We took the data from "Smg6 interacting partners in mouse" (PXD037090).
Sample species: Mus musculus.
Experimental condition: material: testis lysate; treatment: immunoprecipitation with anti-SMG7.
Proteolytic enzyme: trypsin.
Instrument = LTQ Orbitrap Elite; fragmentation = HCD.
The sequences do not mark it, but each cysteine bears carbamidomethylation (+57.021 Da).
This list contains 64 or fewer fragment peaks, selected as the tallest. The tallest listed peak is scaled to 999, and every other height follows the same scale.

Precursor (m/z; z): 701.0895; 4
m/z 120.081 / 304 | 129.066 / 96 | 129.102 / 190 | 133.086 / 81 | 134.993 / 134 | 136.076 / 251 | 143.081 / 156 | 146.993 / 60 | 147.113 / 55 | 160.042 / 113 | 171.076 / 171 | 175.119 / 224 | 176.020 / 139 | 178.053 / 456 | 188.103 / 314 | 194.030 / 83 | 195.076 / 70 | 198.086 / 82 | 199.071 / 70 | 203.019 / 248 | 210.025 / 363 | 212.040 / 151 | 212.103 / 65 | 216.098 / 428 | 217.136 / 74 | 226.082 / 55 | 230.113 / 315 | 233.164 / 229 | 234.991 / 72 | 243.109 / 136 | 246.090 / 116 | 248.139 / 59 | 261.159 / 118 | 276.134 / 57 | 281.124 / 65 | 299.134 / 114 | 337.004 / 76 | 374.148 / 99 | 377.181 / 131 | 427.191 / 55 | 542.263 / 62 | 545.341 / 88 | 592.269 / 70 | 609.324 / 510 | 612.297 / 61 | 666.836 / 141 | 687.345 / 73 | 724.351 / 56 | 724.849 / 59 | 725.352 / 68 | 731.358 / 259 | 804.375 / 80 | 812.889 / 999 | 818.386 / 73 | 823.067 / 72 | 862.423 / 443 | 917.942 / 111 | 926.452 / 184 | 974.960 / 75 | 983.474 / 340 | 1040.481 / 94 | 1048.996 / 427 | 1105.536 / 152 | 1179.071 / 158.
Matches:
1) NTTQFIMNQVYEDMRQQEKLER (confident)
Molecular formula: C118H189N35O40S2; Monoisotopic mass: 2800.3272 Da; Precursor mass error: +0.6 ppm; Species: Mus musculus
Annotation:
- 175.119: y1
- 545.341: y4
- 609.324: y9^2
- 666.836: y10^2
- 731.358: y11^2
- 812.889: y12^2
- 542.263: y12^3
- 862.423: y13^2
- 926.452: y14^2
- 983.474: y15^2
- 1048.996: y16^2
- 1105.536: y17^2
- 1179.071: y18^2
- 216.098: b2
- 592.269: b5
- 804.375: y12-NH3^2
- 917.942: y14-NH3^2
- 974.960: y15-NH3^2
- 1040.481: y16-NH3^2
- 198.086: b2-H2O
- 199.071: b2-NH3
- 299.134: b3-H2O
- 427.191: b4-H2O
- 687.345: b6-H2O
- 818.386: b7-H2O
- 188.103: a2
- 212.103: internal TQ-H2O
- 230.113: internal TQ
- 233.164: internal FI-CO
- 243.109: internal NQ
- 246.090: internal MN
- 248.139: internal QF-CO
- 261.159: internal FI
- 276.134: internal QF
- 374.148: internal MNQ
- 377.181: internal TQF
- 120.081: imm F
- 136.076: imm Y